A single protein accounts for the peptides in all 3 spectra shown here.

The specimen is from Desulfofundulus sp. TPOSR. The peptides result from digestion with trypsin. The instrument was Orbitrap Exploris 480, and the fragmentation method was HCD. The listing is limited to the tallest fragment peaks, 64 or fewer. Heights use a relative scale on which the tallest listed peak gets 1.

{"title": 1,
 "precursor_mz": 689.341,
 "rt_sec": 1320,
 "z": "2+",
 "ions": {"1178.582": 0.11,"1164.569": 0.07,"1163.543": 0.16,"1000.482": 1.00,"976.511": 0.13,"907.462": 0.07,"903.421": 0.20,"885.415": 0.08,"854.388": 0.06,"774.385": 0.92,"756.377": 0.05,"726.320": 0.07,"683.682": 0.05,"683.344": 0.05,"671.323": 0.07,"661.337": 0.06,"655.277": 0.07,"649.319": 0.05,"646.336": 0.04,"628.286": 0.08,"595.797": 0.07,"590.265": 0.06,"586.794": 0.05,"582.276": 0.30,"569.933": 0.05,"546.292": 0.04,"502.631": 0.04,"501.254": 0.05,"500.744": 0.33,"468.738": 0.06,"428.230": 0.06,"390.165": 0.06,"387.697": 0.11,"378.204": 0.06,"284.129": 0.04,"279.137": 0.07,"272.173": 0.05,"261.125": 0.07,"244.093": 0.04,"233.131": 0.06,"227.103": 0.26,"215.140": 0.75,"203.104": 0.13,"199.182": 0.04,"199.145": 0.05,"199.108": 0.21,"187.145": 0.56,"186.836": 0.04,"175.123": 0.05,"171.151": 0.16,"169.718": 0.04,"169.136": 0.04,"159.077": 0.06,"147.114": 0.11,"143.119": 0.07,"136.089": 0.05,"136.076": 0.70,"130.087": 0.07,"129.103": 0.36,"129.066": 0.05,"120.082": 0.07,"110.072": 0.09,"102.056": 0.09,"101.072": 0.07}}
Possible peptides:
* TLYPEPMAEAQK (99%)
Peak identities: 101.072 [imm. Q] | 102.056 [imm. E] | 129.103 [y1-H2O] | 130.087 [y1-NH3] | 136.076 [imm. Y] | 147.114 [y1] | 187.145 [a2] | 199.108 [int PE-CO] | 215.140 [b2] | 227.103 [int PE] | 233.131 [int YP-CO] | 261.125 [int YP] | 378.204 [b3] | 387.697 [y7 2+] | 390.165 [int YPE] | 500.744 [y9 2+] | 546.292 [y5] | 582.276 [y10 2+] | 655.277 [int PEPMAE] | 683.344 [b6-H2O] | 756.377 [y7-H2O] | 774.385 [y7] | 885.415 [b8-H2O] | 1000.482 [y9] | 1163.543 [y10]

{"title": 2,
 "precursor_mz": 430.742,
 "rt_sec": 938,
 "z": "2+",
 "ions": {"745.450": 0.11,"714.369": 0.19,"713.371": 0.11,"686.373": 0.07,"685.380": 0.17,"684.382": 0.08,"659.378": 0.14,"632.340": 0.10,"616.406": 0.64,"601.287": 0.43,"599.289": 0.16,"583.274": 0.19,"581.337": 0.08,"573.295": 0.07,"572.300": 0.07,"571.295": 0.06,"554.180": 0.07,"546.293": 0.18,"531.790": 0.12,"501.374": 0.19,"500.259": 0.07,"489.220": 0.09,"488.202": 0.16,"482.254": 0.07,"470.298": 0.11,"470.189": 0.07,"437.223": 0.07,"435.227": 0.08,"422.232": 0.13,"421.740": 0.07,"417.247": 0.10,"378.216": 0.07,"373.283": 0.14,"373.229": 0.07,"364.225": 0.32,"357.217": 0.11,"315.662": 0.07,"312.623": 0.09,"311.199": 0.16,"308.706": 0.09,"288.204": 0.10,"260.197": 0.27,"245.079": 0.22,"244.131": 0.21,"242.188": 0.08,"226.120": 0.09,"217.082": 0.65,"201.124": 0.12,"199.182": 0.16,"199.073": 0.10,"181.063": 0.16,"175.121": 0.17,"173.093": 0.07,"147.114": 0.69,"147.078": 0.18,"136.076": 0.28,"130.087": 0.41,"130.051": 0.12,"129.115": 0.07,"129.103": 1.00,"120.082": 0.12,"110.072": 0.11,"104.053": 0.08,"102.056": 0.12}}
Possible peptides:
* DEDKILK (99%)
Peak identities: 102.056 [imm. E] | 129.103 [y1-H2O] | 130.087 [y1-NH3] | 147.114 [y1] | 217.082 [a2] | 242.188 [y2-H2O] | 244.131 [int DK] | 245.079 [b2] | 260.197 [y2] | 308.706 [y5 2+] | 357.217 [int DKI] | 364.225 [y6-H2O 2+] | 373.229 [y6 2+] | 373.283 [y3] | 421.740 [parent-H2O 2+] | 422.232 [parent-NH3 2+] | 470.189 [b4-H2O] | 470.298 [int DKIL] | 488.202 [b4] | 501.374 [y4] | 573.295 [a5] | 583.274 [b5-H2O] | 601.287 [b5] | 616.406 [y5] | 686.373 [a6] | 714.369 [b6] | 745.450 [y6]

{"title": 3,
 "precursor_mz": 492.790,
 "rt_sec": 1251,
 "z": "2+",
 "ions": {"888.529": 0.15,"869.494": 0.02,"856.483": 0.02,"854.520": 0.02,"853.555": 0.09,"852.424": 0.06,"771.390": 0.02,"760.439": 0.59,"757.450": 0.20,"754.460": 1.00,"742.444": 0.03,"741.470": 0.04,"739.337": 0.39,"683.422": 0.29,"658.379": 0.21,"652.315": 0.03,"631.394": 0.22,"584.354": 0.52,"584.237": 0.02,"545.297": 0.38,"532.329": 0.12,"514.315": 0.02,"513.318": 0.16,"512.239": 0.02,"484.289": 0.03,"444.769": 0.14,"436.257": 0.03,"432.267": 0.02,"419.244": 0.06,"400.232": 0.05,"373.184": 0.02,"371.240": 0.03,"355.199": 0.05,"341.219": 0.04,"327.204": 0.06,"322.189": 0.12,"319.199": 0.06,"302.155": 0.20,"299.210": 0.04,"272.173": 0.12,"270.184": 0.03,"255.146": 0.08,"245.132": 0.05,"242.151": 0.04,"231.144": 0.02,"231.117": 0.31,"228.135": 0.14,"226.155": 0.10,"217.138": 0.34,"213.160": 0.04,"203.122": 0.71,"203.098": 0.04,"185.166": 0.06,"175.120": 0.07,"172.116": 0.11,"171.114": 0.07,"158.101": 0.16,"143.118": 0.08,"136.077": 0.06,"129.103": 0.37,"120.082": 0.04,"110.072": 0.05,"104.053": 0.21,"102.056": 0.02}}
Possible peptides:
* MVAVALQPR (99%)
Peak identities: 104.053 [imm. M] | 143.118 [int VA-CO] | 171.114 [int VA] | 175.120 [y1] | 203.122 [a2] | 231.117 [b2] | 242.151 [int LQ] | 255.146 [y2-NH3] | 270.184 [int VAV] | 272.173 [y2] | 302.155 [b3] | 341.219 [int VAVA] | 400.232 [y3] | 513.318 [y4] | 584.354 [y5] | 683.422 [y6] | 754.460 [y7]

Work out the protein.
Nicotinate-nucleotide--dimethylbenzimidazole phosphoribosyltransferase (cobT, A0A1M6EZJ1, Desulfofundulus thermosubterraneus).

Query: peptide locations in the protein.
TLYPEPMAEAQK (12-23), MVAVALQPR (271-279), DEDKILK (349-355).

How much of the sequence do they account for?
Coverage by residue: 28 of 355 (8%).